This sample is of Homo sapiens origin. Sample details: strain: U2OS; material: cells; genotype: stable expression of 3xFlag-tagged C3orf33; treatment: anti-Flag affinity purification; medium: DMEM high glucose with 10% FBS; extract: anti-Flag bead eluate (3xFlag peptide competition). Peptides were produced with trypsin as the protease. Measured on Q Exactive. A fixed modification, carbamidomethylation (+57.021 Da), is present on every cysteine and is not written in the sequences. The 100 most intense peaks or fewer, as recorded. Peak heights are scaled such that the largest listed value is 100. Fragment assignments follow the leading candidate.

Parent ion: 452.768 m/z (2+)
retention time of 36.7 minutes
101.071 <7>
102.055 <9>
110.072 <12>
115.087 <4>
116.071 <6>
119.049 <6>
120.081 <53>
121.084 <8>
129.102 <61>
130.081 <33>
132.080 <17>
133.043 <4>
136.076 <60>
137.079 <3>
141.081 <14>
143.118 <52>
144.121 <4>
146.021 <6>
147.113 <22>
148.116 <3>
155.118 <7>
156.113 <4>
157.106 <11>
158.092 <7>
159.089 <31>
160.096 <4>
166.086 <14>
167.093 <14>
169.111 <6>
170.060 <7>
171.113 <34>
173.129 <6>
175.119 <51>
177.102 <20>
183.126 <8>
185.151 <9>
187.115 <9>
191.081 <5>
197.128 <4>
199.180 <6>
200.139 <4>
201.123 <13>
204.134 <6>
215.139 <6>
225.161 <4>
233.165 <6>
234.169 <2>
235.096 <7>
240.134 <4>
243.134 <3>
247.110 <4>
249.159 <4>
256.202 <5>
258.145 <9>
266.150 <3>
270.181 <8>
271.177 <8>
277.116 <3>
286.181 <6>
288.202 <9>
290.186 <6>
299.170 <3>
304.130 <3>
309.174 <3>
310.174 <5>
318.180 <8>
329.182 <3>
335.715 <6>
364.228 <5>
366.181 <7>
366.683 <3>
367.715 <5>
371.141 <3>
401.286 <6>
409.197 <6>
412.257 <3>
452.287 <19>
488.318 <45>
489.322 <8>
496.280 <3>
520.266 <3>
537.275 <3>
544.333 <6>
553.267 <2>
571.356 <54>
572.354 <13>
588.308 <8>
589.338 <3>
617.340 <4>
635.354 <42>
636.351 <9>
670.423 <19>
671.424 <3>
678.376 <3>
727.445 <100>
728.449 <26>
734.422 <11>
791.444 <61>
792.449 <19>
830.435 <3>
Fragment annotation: y1 175.119 | y2 288.202 | y3 401.286 | y4 488.318 | y5 635.354 | y5^2+ 318.180 | y6 734.422 | y6^2+ 367.715 | y7 791.444 | b2 171.113 | b3 270.181 | y1-H2O 157.106 | y1-NH3 158.092 | y2-NH3 271.177 | y5-CH4SO 571.356 | y5-CH4SO^2+ 286.181 | y5-H2O^2+ 309.174 | y6-CH4SO 670.423 | y6-CH4SO^2+ 335.715 | y7-CH4SO 727.445 | a2 143.118 | int. GVM[Oxidation] 304.130 | a2 iso1 144.121 | y4 iso1 489.322 | y5-CH4SO iso1 572.354 | y6-CH4SO iso1 671.424 | y7-CH4SO iso1 728.449 | y7 iso1 792.449
Top hit: IGVM[Oxidation]SLIR
Match probability: 99%
Calculated mass: 903.5212 Da
Share of listed intensity explained: 48%
Bond coverage: 7 of 7
Source protein: Chromodomain-helicase-DNA-binding protein 4 (CHD4, Q14839)
Position in protein: 1496-1503
Taxon: Homo sapiens
Measured neutral mass: 903.521 Da